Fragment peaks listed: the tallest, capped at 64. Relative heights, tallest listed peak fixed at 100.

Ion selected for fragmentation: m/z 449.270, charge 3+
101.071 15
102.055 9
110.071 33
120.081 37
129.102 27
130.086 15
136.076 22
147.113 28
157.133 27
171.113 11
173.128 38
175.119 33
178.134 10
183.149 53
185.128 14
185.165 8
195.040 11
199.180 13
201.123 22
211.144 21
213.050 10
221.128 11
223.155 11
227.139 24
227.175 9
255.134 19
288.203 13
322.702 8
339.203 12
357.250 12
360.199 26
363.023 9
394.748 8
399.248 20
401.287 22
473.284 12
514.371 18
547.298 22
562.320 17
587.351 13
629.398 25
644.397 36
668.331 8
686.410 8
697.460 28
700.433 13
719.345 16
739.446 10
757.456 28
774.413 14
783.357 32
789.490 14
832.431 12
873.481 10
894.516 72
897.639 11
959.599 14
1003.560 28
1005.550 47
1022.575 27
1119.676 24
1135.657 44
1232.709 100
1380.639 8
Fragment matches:
175.119	y1 +R
288.203	y2 +L
401.287	y3 +L
514.371	y4 +I
629.398	y5 +D
757.456	y6 +Q
894.516	y7 +H
1022.575	y8 +Q
1135.657	y9 +I
1232.709	y10 +P
211.144	b2 +LP
832.431	b7
739.446	y6-18
1005.550	y8-17
183.149	a2
199.180	IL-28 internal
227.175	IL internal
339.203	PIQ internal
719.345	PIQHQD internal
101.071	immonium Q
110.071	immonium H
Possible sequences: {"LPIQHQDILLR": 0.99}
PTMs: none; Matched intensity: 45%; Bonds covered: 10 of 10; Observed mass: 1344.788 Da

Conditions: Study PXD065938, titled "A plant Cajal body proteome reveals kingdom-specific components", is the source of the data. The specimen is from Nicotiana benthamiana. Sample conditions: material: leaf nuclear fractions and isolated Cajal bodies; extract: fluorescence-activated sorted nuclei and particles, crosslink reversed; method: label-free, Orbitrap Exploris 480, top20 HCD; pooled peak list. Cleavage enzyme: trypsin. Peaks come from MaxQuant's processed lists, in which most multiply charged fragments are given as 1+.